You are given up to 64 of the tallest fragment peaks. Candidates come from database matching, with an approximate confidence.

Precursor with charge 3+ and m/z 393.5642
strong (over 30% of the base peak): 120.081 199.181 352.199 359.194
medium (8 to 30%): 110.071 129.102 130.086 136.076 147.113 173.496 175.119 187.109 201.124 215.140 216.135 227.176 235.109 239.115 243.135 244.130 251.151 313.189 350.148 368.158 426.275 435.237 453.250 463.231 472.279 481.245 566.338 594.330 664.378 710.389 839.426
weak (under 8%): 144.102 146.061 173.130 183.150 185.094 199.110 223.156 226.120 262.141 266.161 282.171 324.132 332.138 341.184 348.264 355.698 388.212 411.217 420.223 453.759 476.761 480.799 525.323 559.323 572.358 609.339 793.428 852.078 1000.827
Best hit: LLLETHLPS(fo)K, highly likely, 90%
Calculated monoisotopic mass: 1177.6707 Da; Protein: Nucleolar protein 56 (NOP56, O00567); Position in protein: 78-87; Protein's organism: Homo sapiens; Neutral mass: 1177.671 Da
What each peak is: imm. H 110.071, y1-H2O 129.102, y1-NH3 130.086, y1 147.113, a2 199.181, b2 227.176, y2-H2O 244.130, y2 262.141, y3-H2O 341.184, int ETH-H2O 350.148, int THL 352.199, y6++ 355.698, y3 359.194, int ETH 368.158, y7-H2O++ 411.217, y7++ 420.223, int HLPS(fo) 463.231, y4 472.279, y8++ 476.761, int LETH 481.245, y5 609.339, y6 710.389, y7 839.426

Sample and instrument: Taxonomy: Homo sapiens. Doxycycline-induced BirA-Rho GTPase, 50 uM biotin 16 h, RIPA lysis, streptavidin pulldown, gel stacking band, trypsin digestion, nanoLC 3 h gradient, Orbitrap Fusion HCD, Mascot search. The protein sample was treated with trypsin for digestion. The spectra were recorded on Orbitrap Fusion.